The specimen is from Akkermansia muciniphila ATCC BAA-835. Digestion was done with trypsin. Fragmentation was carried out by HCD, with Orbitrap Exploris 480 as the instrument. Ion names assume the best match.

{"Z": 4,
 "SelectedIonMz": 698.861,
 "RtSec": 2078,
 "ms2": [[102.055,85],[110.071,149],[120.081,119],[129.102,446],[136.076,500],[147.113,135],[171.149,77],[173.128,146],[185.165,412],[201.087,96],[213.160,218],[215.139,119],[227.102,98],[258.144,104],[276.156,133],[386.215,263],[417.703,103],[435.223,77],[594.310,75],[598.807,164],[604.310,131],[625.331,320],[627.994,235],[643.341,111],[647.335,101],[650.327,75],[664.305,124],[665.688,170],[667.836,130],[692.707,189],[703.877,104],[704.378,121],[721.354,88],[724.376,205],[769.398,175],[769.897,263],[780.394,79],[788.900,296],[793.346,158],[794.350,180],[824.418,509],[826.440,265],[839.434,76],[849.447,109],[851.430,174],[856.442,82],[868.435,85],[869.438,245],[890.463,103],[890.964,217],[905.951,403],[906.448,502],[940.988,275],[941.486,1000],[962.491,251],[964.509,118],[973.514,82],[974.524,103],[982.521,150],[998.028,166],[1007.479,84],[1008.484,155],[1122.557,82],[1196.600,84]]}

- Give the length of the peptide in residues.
  It has 24 residues.

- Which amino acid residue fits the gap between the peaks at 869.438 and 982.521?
  gap=113.083; residue=leucine or isoleucine (L/I); residue mass=113.084

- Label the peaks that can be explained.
  147.113 [y1 +K] | 276.156 [y2 +E] | 721.354 [y6] | 849.447 [y7 +K] | 667.836 [y11^2+] | 724.376 [y12^2+ +I] | 788.900 [y13^2+ +E] | 824.418 [y14^2+ +A] | 905.951 [y15^2+ +Y] | 962.491 [y16^2+ +L] | 201.087 [b2 +EA] | 643.341 [b6] | 869.438 [b8 +PE] | 435.223 [b8^2+] | 982.521 [b9 +L] | 129.102 [y1-18] | 258.144 [y2-18] | 594.310 [y10-18^2+] | 625.331 [b6-18] | 851.430 [b8-18] | 964.509 [b9-18] | 102.055 [a1] | 136.076 [Y immonium] | 906.448 [y15^2+ isotope]

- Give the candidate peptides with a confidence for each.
  EALKSNPELYAEIEEQVKAKMDEK
Conf.: 99%
Likely co-fragmented peptide: NKFDVPATVLTIEYDPNR/3 at m/z 698.03, with 386.215 [y3] | 604.310 [b5] | 664.305 [y5] | 793.346 [y6] | 1007.479 [y8]